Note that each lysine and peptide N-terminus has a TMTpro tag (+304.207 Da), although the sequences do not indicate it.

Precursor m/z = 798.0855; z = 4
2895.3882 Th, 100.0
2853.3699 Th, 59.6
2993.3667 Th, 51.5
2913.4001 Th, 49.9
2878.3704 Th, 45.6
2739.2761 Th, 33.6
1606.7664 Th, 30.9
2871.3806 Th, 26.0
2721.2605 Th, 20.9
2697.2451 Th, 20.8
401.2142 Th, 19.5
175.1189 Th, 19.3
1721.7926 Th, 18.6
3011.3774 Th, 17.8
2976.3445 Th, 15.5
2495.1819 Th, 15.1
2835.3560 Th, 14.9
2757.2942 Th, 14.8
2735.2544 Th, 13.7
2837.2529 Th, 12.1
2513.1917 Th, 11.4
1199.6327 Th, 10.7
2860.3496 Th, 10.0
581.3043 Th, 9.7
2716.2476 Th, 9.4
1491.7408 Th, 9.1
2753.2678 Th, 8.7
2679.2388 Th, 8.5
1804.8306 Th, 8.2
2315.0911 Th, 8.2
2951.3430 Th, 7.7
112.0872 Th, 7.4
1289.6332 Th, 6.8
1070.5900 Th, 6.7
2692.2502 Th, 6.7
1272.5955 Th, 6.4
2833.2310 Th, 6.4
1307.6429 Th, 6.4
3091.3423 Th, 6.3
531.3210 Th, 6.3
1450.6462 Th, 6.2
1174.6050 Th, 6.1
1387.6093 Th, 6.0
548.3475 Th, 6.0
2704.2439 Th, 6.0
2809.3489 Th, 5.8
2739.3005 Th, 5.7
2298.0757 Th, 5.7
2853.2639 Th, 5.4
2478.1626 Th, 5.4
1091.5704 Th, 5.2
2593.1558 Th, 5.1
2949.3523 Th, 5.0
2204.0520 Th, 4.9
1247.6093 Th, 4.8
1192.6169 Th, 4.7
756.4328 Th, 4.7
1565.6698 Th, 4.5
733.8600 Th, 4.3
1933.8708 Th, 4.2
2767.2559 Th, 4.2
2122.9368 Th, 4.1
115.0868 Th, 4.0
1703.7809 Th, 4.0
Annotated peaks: imm R-NH3 112.0872 | y1 175.1189 | y3 401.2142 | b2-NH3 531.3210 | b2 548.3475 | y5-H3PO4 581.3043 | b4-NH3 756.4328 | b7 1070.5900 | b8 1199.6327 | b10 1491.7408 | b11 1606.7664 | b12-H2O 1703.7809 | b12 1721.7926 | b13-H3PO4 1804.8306 | b14-H3PO4 1933.8708
Putative peptide: SRPQPAEEYEDDT[+79.9663]ERRS[+79.9663]PT[+79.9663]PER (0.95)
PTMs: phosphorylation on T13, phosphorylation on S17 and phosphorylation on T19
Elemental formula: C116[13C]7H197N36[15N]2O55P3
Calculated monoisotopic mass: 3188.3175 Da
Protein: Titin (TTN, Q8WZ42)
Protein positions: 33219-33240
Measured neutral mass: 3188.313 Da

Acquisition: The sample material stems from Homo sapiens. Conditions of this sample: material: left ventricular myocardium. Digestion was done with trypsin. The peptides were measured on Q Exactive HF-X. Multiply charged fragments may be listed at their singly charged m/z, since the data were charge-deconvoluted.